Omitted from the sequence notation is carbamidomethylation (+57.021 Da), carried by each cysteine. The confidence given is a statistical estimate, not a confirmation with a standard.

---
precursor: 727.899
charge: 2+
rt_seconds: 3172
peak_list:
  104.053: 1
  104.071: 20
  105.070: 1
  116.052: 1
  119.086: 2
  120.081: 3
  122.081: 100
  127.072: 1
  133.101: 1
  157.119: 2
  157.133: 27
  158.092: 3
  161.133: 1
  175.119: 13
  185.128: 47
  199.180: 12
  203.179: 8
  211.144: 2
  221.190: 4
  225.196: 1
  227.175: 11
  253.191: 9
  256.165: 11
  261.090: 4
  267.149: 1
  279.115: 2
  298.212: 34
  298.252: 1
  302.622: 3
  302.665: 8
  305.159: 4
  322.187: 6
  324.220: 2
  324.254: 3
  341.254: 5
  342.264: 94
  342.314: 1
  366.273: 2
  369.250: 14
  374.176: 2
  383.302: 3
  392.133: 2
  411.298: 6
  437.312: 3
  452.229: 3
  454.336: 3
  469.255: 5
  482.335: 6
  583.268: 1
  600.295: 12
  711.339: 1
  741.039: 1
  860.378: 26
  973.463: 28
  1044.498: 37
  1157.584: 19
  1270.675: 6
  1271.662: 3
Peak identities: 175.119: y1 +R, 322.187: y2 +F, 469.255: y3 +F, 600.295: y4 +M, 860.378: y6 +ME, 973.463: y7 +L, 1044.498: y8 +A, 1157.584: y9 +L, 1270.675: y10 +L, 185.128: b2 +AL, 298.212: b3 +L, 411.298: b4 +L, 482.335: b5 +A, 158.092: y1-NH3, 305.159: y2-NH3, 452.229: y3-NH3, 583.268: y4-NH3, 157.133: a2, 383.302: a4, 454.336: a5, 199.180: internal LL-CO, 227.175: internal LL, 261.090: internal ME, 279.115: internal MF, 374.176: internal LME, 392.133: internal MEM, 104.053: M immonium, 120.081: F immonium
Proposed peptide: ALLLALMEMFFR
Probability: 99%
Elemental formula: C69H111N15O15S2 | Calculated mass: 1453.7825 Da | Intensity explained: 51% | Backbone bonds with an ion: 9 of 11 | Protein: 26S proteasome non-ATPase regulatory subunit 13 (EmuJ_001148200, A0A068YGJ1) | Location: 204-215 | Measured neutral mass: 1453.783 Da | Order taken from the database: A1-L2, M7-E8

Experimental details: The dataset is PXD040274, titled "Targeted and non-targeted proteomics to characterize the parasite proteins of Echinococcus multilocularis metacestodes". Biological source: Echinococcus multilocularis. Conditions of this sample: material: metacestode vesicle tissue; method: nanoLC C18, Q Exactive, data-dependent label-free. Enzyme: trypsin. Peptide fragmentation: HCD.